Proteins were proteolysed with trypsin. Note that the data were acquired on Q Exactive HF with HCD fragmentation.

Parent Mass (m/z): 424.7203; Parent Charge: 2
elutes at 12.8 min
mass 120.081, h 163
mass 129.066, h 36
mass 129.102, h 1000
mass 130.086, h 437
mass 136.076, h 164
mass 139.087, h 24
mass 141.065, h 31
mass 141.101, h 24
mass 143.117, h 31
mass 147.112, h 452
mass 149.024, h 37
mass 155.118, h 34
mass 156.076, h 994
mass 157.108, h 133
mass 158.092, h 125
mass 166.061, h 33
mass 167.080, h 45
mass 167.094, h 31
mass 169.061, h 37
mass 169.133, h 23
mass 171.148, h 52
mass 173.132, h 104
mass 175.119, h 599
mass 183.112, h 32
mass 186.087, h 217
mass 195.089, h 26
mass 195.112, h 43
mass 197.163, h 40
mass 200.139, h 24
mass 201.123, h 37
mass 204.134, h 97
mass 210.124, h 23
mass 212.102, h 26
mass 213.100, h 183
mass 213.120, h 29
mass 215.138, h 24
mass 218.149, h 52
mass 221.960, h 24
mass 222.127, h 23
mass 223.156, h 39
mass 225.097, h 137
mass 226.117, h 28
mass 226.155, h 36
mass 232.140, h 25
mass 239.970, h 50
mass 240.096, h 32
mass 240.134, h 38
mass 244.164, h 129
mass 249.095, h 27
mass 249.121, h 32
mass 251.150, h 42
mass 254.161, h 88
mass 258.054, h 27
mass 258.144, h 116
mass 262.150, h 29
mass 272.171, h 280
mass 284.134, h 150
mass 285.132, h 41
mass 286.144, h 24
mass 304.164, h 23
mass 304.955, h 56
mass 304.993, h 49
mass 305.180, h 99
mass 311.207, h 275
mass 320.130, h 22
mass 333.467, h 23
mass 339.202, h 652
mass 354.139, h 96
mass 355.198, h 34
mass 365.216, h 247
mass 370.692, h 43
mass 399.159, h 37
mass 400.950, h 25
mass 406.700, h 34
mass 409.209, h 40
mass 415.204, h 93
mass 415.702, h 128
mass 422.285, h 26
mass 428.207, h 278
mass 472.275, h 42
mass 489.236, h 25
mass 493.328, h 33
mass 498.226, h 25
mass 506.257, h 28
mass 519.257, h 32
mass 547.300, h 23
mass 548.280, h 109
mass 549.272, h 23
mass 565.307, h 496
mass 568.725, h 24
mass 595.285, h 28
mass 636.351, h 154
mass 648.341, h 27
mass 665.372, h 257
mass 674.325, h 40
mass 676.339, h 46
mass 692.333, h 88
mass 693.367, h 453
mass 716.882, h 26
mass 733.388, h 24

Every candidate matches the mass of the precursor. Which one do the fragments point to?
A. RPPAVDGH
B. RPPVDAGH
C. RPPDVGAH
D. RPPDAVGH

B (RPPVDAGH). Tally of matched b and y ions: 8 for A, 11 for B, 8 for C and 8 for D.

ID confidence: almost certain
Fragment annotation: y1 (156.08); b5 (565.31); b7 (693.37); a7 (665.37); y2 (213.10); b6 (636.35); y3 (284.13); b5-NH3 (548.28); b2 (254.16); y7 (692.33); b7-NH3 (676.34); y7-H2O (674.33); internal-PPVD (409.21); y4 (399.16); y6 (595.29); y2-H2O (195.09); y5 (498.23); b5-H2O (547.30)